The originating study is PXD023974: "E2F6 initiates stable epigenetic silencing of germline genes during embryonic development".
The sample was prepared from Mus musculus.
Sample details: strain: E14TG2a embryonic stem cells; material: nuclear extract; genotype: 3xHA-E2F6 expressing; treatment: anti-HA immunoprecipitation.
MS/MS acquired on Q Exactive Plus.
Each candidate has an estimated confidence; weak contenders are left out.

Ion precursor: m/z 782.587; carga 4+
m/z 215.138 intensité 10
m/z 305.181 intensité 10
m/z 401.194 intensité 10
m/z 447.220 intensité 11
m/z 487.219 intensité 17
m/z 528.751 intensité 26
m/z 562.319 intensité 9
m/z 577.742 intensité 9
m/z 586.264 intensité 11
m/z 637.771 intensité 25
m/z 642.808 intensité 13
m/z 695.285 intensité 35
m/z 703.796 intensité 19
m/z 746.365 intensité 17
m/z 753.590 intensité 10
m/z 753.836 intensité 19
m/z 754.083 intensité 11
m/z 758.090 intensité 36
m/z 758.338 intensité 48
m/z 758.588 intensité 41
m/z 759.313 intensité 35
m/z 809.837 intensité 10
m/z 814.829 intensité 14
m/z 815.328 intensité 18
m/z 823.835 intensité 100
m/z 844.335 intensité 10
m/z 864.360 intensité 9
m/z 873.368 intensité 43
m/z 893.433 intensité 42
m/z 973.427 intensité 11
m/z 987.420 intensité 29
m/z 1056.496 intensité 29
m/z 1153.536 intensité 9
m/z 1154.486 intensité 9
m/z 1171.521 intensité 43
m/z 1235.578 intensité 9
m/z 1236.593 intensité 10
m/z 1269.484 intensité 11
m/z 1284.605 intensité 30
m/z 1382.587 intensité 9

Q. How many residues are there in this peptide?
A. Peptide length = 27 residues.

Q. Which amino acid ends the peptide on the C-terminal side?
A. Lysine, i.e. K.

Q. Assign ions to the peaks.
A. y3 +SAK 305.181 | y5 +KE 562.319 | y7 +S[Phospho]D 844.335 | y9++ +YF 577.742 | y10 +D 1269.484 | y11 +L 1382.587 | b8++ 401.194 | b10 +GD 973.427 | b10++ 487.219 | b12++ +WD 637.771 | b13++ +D 695.285 | b14++ +Q 759.313 | b15++ +E 823.835 | b16++ +V 873.368 | b18++ +LD 987.420 | y7-H3PO4 746.365 | y8-H3PO4 893.433 | y8-H3PO4++ 447.220 | y9-H3PO4 1056.496 | y9-H3PO4++ 528.751 | y10-H3PO4 1171.521 | y10-H3PO4++ 586.264 | y11-H3PO4 1284.605 | y11-H3PO4++ 642.808 | b15-H2O++ 814.829 | b15-NH3++ 815.328 | b16-H2O++ 864.360 | prec-H3PO4++++ 758.090 | prec-H3PO4++++ iso1 758.338 | prec-H3PO4++++ iso2 758.588

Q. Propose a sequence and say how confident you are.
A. GSEKGRADGDWDDQEVLDYFS[Phospho]DKESAK (95%)

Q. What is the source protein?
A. Bcl-2-associated transcription factor 1 (Bclaf1, Q8K019), residues 363 to 389.

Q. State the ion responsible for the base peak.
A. The peak at m/z 823.835 is the ion b15++, which here means the first 15 residues (GSEKGRADGDWDDQE), charge 2+.

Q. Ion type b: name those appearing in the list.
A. b8, b10, b12, b13, b14, b15, b16 and b18.

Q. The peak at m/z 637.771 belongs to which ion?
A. Assignment for m/z 637.771: b12++, i.e. the first 12 residues (GSEKGRADGDWD), charge 2+.